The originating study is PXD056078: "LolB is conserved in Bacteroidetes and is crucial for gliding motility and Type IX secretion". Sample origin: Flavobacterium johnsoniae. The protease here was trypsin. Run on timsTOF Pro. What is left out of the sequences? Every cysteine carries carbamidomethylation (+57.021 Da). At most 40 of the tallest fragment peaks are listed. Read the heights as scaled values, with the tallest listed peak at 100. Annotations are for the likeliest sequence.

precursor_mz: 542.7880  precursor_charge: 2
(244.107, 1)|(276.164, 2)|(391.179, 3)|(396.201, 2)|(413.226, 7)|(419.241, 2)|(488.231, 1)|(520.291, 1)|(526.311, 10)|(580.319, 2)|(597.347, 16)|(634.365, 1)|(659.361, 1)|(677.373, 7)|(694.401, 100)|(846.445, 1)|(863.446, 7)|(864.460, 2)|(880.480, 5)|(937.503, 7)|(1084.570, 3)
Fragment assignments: 276.164 [y2] | 413.226 [y3] | 526.311 [y4] | 597.347 [y5] | 694.401 [y6] | 880.480 [y7] | 937.503 [y8] | 391.179 [b3] | 488.231 [b4] | 396.201 [y3-NH3] | 580.319 [y5-NH3] | 677.373 [y6-NH3] | 863.446 [y7-NH3] | 1084.570 [parent] | 244.107 [internal GW] | 419.241 [internal PAIH] | 520.291 [internal PAIHT]
Interpretation: FGWPAIHTR - 99%
Mods: none | Chemical formula: C52H73N15O11 | Theoretical neutral mass: 1083.5614 Da | Precursor mass error: +0.0 ppm | Observed mass: 1083.561 Da | Peptide ends: one end was not made by the enzyme | Order taken from the database: T8-R9